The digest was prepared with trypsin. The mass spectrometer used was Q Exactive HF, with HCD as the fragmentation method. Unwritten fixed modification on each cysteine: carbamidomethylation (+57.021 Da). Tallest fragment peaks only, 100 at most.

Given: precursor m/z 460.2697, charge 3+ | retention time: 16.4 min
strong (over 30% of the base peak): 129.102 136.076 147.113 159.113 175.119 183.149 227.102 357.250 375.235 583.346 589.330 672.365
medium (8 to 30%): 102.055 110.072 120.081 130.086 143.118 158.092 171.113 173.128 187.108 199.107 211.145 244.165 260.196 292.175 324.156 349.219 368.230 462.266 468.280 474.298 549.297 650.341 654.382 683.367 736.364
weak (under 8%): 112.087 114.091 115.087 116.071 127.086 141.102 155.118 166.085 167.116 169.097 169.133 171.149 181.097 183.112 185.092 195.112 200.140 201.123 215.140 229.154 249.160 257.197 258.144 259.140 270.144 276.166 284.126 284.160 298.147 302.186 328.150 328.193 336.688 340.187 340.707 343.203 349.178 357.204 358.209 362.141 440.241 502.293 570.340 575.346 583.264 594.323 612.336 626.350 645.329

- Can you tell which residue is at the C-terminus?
  Lysine, K.

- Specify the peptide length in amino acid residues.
  The peptide has 12 residues.

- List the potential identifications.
  KKEPEIAPEPIK - 99%

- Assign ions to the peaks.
  102.055 -> imm(E); 129.102 -> b2(2+); 130.086 -> y1-NH3; 147.113 -> y1; 257.197 -> b2; 260.196 -> y2; 292.175 -> y5(2+); 324.156 -> internal PEP; 340.187 -> internal PEI; 357.250 -> y3; 368.230 -> b3-H2O; 375.235 -> y7-H2O(2+); 440.241 -> y8-NH3(2+); 468.280 -> y4-H2O; 583.346 -> y5; 594.323 -> b5-H2O; 612.336 -> b5; 654.382 -> y6

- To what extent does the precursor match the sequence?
  Theory gives m/z 460.2695; the error is then +0.4 ppm.

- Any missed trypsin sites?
  2, after K1 and K2.

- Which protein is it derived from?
  Cathepsin propeptide inhibitor domain-containing protein (PTTT1_LOCUS478, A0A8J9SWT6), residues 549 to 560.

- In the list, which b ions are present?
  b2 and b5.